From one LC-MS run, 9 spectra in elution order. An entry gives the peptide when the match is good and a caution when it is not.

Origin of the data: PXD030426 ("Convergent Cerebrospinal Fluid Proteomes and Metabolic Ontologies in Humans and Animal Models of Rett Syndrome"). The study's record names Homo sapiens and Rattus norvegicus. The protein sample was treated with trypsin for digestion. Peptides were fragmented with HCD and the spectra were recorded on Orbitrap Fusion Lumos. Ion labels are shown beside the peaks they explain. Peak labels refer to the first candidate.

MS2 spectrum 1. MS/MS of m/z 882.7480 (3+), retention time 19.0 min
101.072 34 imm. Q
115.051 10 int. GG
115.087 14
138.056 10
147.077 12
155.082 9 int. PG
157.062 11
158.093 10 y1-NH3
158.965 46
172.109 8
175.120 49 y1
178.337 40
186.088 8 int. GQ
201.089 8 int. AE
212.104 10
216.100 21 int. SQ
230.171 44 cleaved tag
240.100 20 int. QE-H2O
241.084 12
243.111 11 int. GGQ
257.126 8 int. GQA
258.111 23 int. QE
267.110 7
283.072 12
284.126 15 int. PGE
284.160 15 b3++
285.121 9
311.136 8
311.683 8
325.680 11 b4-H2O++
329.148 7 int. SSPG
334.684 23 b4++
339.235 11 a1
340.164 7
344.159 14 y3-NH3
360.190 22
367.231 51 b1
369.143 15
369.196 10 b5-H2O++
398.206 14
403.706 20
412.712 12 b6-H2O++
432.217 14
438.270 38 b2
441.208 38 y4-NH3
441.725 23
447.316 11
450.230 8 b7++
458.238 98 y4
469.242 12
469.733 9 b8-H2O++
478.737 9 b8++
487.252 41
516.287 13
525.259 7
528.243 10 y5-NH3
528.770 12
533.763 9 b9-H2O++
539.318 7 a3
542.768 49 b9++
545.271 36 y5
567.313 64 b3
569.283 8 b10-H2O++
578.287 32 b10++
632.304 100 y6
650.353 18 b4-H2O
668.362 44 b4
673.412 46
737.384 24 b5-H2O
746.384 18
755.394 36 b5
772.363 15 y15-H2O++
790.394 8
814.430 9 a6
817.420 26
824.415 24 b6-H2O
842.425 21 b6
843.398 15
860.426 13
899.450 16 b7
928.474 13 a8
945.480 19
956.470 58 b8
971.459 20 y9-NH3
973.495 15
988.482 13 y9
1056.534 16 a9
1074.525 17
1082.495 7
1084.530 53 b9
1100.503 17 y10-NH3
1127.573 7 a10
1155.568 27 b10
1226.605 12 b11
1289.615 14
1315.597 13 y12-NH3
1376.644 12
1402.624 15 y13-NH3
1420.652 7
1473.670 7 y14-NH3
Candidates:
1. [TMT6plex]-HAETSSGGQAASSQEQ[Deamidated]ARSSPGER selected as M+1: high, 90%
Elemental formula: C101[13C]4H170N35[15N]O44; From protein: Filaggrin (FLG, P20930); Order taken from the database: S12-E15, Q16-R18, P21-E23

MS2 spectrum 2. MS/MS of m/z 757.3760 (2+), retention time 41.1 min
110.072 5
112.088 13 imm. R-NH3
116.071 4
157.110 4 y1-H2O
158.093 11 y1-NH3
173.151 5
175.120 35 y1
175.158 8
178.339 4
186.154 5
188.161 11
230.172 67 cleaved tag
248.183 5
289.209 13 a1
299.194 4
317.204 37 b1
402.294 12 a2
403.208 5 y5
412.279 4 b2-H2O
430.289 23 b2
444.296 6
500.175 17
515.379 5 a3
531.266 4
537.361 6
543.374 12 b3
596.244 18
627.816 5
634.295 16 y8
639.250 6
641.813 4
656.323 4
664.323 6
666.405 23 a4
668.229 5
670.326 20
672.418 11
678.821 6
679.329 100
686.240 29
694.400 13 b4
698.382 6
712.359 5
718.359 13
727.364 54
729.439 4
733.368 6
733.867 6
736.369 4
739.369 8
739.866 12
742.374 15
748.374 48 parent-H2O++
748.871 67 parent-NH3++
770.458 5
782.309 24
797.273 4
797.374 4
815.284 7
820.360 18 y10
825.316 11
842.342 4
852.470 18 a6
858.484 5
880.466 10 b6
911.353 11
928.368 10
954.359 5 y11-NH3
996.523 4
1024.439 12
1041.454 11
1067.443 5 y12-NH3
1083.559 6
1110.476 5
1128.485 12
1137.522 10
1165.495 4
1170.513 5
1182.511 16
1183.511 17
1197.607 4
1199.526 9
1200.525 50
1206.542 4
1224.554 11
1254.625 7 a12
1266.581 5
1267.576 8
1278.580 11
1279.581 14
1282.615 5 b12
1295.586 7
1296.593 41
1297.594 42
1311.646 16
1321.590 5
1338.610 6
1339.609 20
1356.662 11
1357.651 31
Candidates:
1. [TMT6plex]-SLLEGEGSSGGGGR and a sodium ion in place of a proton (+21.982 Da), position not fixed by the fragments: high, 90%
From protein: Keratin, type I cytoskeletal 10 (KRT10, P13645)

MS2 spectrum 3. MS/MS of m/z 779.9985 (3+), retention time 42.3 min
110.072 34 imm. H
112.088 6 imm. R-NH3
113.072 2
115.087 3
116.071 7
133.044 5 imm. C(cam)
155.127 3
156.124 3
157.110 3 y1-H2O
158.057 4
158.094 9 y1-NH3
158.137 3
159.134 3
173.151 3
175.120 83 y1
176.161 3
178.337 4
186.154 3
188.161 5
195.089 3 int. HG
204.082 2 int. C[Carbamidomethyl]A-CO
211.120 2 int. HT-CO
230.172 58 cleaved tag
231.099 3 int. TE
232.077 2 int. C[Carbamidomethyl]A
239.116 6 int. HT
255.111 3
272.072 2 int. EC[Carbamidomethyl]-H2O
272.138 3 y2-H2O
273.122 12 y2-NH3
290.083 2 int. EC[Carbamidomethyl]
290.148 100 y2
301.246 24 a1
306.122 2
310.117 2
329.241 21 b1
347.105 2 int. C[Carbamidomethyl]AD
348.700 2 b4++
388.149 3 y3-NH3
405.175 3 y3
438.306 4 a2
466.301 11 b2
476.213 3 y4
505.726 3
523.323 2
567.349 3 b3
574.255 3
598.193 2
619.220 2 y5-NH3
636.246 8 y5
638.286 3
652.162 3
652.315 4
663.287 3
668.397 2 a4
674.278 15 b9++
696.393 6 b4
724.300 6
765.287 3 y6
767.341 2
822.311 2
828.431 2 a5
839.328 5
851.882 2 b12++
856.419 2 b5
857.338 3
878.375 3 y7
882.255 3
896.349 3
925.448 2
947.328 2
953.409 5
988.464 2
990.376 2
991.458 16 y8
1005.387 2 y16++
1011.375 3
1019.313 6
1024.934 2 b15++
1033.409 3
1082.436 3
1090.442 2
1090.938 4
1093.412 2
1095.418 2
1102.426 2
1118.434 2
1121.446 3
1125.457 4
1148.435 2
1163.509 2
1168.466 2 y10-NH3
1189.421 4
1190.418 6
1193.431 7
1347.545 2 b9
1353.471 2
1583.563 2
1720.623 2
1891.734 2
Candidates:
1. [TMT6plex]-VHTEC[Carbamidomethyl]C[Carbamidomethyl]HGDLLEC[Carbamidomethyl]ADDR with a sodium ion in place of a proton (+21.982 Da); the site is not settled: high, 90%
From protein: Albumin (ALB, P02768)

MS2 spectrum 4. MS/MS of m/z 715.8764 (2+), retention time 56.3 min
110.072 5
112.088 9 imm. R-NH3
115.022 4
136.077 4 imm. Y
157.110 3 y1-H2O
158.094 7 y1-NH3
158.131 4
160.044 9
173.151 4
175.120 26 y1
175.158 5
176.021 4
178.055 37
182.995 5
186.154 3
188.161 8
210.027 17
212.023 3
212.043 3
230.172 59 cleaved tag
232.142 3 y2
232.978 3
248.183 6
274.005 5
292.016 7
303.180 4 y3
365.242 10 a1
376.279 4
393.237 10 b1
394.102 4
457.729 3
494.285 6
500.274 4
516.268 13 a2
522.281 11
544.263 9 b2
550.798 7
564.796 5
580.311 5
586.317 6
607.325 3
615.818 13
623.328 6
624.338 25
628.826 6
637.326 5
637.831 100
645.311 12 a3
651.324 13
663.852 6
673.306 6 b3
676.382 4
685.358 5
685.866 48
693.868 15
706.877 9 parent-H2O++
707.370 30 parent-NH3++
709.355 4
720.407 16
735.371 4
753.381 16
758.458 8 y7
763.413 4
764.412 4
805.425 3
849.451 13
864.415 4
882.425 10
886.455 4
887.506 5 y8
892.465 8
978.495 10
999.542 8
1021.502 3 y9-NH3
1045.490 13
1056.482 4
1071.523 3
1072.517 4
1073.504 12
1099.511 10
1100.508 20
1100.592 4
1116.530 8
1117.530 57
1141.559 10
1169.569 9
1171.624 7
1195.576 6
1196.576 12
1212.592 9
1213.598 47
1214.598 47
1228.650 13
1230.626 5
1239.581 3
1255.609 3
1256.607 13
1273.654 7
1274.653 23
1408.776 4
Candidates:
1. [TMT6plex]-YEELQITAGR and a sodium ion in place of a proton (+21.982 Da), position not fixed by the fragments: low, 40%

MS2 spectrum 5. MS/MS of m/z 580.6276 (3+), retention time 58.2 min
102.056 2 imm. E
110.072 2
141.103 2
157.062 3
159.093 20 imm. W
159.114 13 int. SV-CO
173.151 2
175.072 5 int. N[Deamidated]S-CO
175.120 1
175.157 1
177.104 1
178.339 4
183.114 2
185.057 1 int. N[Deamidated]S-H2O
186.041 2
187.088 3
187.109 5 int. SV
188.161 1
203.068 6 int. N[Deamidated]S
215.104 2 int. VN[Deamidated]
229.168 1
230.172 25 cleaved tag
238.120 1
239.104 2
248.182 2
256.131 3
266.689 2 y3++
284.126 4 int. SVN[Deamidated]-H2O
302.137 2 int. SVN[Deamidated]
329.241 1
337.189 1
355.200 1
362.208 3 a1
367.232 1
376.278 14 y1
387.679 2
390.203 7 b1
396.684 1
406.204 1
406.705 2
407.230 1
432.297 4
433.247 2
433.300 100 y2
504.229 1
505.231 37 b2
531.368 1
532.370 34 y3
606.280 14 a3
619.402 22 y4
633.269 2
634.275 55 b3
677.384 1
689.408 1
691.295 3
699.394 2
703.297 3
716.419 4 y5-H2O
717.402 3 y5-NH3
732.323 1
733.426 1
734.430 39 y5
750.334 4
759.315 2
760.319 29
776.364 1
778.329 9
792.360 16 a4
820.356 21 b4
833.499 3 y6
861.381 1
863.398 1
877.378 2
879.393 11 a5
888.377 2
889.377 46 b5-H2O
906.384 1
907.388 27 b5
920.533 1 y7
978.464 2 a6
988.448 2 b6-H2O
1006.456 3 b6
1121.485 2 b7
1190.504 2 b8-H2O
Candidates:
1. [TMT6plex]-C[Carbamidomethyl]DEWSVN[Deamidated]SVGK[TMT6plex]: very high, 99%
Elemental formula: C69[13C]8H120N16[15N]2O25S; From protein: Serotransferrin (TF, P02787); Order taken from the database: none

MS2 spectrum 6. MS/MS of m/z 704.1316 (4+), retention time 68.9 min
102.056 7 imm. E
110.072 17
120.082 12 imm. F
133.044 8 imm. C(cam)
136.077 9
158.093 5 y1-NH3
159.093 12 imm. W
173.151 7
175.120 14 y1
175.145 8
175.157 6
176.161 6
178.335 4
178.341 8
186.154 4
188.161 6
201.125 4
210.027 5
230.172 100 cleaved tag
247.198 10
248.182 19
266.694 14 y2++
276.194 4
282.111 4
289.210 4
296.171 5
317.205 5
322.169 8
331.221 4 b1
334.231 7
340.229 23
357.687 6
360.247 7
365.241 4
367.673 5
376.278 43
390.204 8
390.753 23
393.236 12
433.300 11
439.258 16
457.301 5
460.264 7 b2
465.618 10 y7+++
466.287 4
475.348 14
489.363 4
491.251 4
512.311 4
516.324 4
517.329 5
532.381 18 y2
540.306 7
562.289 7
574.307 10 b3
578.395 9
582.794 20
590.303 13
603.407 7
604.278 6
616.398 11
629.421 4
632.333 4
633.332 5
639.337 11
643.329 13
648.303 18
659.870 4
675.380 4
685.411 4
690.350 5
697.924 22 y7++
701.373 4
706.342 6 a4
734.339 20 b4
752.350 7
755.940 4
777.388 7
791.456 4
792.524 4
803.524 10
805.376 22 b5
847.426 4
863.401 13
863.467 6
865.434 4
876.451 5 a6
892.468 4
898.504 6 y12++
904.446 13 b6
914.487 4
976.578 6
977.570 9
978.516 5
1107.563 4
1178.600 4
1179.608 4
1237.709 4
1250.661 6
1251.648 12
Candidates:
1. [TMT6plex]-TENC[Carbamidomethyl]AVLSGAAN[Deamidated]GK[TMT6plex]WFDK[TMT6plex]R selected as M+1: high, 90%
Elemental formula: C115[13C]12H201N30[15N]3O36S; From protein: Tetranectin (CLEC3B, P05452); Order taken from the database: S8-N12, G13-D17

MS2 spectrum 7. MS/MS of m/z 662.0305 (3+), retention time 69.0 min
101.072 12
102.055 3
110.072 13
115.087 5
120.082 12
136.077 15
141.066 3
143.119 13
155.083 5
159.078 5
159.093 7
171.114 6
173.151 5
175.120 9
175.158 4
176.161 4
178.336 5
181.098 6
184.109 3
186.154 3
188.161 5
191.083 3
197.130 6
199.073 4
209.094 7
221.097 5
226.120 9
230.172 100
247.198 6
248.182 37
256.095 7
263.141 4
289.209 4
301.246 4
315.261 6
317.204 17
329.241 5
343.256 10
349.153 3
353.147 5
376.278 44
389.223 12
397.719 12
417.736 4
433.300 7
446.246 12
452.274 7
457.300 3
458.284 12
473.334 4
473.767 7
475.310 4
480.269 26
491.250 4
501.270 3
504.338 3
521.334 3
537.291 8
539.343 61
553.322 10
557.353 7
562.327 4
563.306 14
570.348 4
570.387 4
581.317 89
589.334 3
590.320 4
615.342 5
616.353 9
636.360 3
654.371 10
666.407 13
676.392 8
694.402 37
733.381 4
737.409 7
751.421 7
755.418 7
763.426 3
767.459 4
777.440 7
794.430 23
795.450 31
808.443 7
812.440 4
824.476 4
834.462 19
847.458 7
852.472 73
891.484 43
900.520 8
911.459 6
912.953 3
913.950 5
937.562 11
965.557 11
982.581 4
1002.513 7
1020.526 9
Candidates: no peptide assigned

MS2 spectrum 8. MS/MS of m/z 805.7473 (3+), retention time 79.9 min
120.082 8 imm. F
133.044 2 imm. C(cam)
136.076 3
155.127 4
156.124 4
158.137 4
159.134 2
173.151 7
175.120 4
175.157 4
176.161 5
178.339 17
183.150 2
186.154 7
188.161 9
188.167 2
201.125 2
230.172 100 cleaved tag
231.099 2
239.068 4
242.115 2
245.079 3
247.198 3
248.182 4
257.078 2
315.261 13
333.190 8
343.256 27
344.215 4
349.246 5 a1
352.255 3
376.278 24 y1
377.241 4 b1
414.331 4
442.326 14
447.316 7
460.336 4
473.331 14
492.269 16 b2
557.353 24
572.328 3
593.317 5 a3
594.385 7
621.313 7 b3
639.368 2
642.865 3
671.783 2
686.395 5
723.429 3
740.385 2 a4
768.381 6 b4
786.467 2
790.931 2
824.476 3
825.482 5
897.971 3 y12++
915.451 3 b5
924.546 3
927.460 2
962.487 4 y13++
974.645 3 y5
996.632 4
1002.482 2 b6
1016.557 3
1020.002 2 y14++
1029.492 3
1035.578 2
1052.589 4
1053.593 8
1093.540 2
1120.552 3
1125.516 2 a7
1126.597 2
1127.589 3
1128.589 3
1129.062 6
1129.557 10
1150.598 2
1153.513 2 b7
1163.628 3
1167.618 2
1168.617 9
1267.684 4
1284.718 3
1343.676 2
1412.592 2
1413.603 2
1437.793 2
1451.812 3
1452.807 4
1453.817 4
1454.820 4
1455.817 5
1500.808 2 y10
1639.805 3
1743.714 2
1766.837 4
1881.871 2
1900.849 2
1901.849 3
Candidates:
1. [TMT6plex]-FDEFFSEGC[Carbamidomethyl]APGSK[TMT6plex]K[TMT6plex] and a sodium ion in place of a proton (+21.982 Da), position not fixed by the fragments: high, 90%
From protein: Serotransferrin (TF, P02787)

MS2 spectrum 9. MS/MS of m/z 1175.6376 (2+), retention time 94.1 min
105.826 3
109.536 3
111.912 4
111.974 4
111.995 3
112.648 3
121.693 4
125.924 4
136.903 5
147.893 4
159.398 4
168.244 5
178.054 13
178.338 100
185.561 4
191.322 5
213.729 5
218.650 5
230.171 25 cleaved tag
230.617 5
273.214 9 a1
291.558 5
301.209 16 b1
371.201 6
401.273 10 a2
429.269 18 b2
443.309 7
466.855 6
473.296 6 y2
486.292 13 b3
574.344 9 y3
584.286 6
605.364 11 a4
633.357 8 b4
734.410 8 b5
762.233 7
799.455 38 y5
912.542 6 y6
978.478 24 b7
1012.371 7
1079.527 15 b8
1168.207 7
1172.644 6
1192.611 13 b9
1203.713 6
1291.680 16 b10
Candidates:
1. [TMT6plex]-AQGFTEDTIVFLPQTD[Dehydrated]K[TMT6plex]: high, 85%
Elemental formula: C102[13C]8H170N22[15N]2O32; From protein: Prostaglandin-H2 D-isomerase (PTGDS, P41222); Order taken from the database: E6-D7, P13-Q14, D16-K17